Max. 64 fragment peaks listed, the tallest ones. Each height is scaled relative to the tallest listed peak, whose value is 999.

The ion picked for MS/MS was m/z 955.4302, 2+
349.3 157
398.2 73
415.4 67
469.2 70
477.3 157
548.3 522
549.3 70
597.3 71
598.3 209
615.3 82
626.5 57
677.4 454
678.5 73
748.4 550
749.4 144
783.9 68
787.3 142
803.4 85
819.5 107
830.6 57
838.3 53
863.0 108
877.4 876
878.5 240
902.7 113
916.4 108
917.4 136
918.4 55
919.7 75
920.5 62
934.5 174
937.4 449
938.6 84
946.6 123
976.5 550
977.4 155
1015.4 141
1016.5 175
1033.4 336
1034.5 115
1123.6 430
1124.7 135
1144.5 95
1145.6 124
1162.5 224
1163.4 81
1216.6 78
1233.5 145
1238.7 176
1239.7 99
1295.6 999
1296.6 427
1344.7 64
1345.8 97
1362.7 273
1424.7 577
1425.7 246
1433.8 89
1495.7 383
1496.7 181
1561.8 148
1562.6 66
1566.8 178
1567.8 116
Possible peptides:
  ANSAAAEGDFVEAEAQSSR: confident
Modified residues: none
Chemical formula: C77H120N24O33
Calculated mass: 1908.8450 Da
Precursor mass error: +0.5 ppm
Intensity explained: 89%
Precursor neutral mass: 1908.846 Da
Assignments: [(1295.6, "y12"), (877.4, "y8"), (1424.7, "y13"), (748.4, "y7"), (976.5, "y9"), (548.3, "y5"), (677.4, "y6"), (1123.6, "y10"), (1296.6, "y12+i"), (1495.7, "y14"), (1033.4, "b11"), (1362.7, "b14"), (1425.7, "y13+i"), (878.5, "y8+i"), (1162.5, "b12"), (598.3, "b7-NH3"), (1496.7, "y14+i"), (1566.8, "y15"), (1238.7, "y11"), (1016.5, "b11-NH3"), (934.5, "b10"), (349.3, "y3"), (477.3, "y4"), (977.4, "y9+i"), (1561.8, "b16"), (1233.5, "b13"), (749.4, "y7+i"), (787.3, "b9"), (1015.4, "b11-H2O"), (917.4, "b10-NH3"), (1124.7, "y10+i"), (946.6, "parent-H2O(2+)"), (1567.8, "y15+i"), (1034.5, "b11+i"), (863.0, "y17(2+)"), (916.4, "b10-H2O"), (819.5, "y16(2+)"), (1239.7, "y11+i"), (1144.5, "b12-H2O"), (615.3, "b7"), (1163.4, "b12+i"), (1216.6, "b13-NH3"), (678.5, "y6+i"), (398.2, "b5-NH3"), (597.3, "b7-H2O"), (549.3, "y5+i"), (469.2, "b6-NH3"), (783.9, "y15(2+)"), (415.4, "b5"), (1562.6, "b16+i"), (1344.7, "b14-H2O"), (918.4, "b10-NH3+i")]

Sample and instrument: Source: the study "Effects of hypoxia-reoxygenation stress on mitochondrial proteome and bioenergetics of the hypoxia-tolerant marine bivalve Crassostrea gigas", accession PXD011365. Species: Magallana gigas. Experimental condition: material: gill mitochondria; extract: phosphoprotein-enriched mitochondrial proteins. enzyme=trypsin. Method used for fragmentation: CID. The fragment scans are low resolution (about ±0.5 m/z).